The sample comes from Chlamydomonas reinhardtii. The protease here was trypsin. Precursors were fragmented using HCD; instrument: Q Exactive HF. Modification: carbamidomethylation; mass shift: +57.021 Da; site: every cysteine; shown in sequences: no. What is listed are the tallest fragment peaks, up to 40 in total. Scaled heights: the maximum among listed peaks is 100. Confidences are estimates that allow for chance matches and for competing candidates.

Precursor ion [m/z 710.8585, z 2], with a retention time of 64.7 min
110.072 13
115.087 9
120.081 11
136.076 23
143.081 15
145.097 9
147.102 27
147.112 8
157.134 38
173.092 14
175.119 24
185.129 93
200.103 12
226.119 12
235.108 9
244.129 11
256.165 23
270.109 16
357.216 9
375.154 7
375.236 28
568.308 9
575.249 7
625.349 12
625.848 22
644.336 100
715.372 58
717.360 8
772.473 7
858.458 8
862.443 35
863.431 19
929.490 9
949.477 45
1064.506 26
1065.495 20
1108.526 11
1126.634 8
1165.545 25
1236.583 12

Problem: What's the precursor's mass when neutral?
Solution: Taking the proton mass 1.00728 off the m/z and then multiplying by 2 gives 1419.702 Da.

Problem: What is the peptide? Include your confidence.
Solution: LAATDSFAPGDTVR
ID confidence: near certain, 99%

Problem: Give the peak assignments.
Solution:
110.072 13 none
115.087 9 AA-CO internal
120.081 11 Imm-F
136.076 23 none
143.081 15 AA internal
145.097 9 AT-CO internal
147.102 27 none
147.112 8 none
157.134 38 a2
173.092 14 AT internal
175.119 24 y1
185.129 93 b2
200.103 12 none
226.119 12 APG internal
235.108 9 SF internal
244.129 11 AAT internal
256.165 23 b3
270.109 16 PGD internal
357.216 9 b4
375.154 7 ATDS internal
375.236 28 y3
568.308 9 none
575.249 7 none
625.349 12 none
625.848 22 none
644.336 100 y6
715.372 58 y7
717.360 8 none
772.473 7 none
858.458 8 none
862.443 35 y8
863.431 19 none
929.490 9 none
949.477 45 y9
1064.506 26 y10
1065.495 20 none
1108.526 11 none
1126.634 8 none
1165.545 25 y11
1236.583 12 y12